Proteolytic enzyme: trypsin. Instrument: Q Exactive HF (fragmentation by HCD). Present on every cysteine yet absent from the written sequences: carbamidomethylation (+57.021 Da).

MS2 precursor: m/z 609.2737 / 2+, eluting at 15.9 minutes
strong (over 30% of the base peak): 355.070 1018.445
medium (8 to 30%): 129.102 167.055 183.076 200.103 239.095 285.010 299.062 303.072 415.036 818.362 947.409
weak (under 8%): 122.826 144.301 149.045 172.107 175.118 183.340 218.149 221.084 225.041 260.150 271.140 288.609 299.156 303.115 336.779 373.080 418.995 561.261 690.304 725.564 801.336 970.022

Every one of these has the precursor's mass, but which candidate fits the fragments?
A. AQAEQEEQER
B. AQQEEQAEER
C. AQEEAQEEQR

The answer is A.

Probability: 99%
Fragment ions: 175.118 y1 | 561.261 y4 | 690.304 y5 | 818.362 y6 | 947.409 y7 | 1018.445 y8 | 200.103 b2 | 271.140 b3 | 801.336 y6-NH3 | 183.076 b2-NH3 | 172.107 a2